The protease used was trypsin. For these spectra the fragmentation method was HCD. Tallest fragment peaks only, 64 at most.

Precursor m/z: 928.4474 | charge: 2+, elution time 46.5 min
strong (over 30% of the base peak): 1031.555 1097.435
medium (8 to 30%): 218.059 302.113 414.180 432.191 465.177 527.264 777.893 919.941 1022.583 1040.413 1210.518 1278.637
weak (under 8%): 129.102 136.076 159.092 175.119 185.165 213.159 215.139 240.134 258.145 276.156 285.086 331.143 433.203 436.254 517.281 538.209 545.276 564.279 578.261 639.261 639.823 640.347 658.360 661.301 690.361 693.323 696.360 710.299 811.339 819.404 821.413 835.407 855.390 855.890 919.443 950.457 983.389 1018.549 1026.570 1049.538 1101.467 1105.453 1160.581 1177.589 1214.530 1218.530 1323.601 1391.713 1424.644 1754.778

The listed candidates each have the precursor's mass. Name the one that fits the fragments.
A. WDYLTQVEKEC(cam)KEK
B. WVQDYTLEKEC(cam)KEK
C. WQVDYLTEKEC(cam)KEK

Answer A: WDYLTQVEKEC(cam)KEK. Count the b and y ions that match: 17 for A, 7 for B and 7 for C.

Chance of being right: 0.99
Annotation: 1278.637: y10+; 777.893: y12++; 919.941: p-NH3++; 302.113: b2+; 465.177: b3+; 950.457: y7+; 1049.538: y8+; 159.092: imm(W); 1177.589: y9+; 919.443: p-H2O++; 564.279: y4+; 129.102: y1-H2O+; 855.890: b13++ iso1; 136.076: imm(Y); 696.360: y11++; 821.413: y6+; 835.407: y13++; 693.323: y5+; 1391.713: y11+; 276.156: y2+; 639.823: y10++; 258.145: y2-H2O+; 855.390: b13++; 661.301: b5-H2O+; 578.261: b4+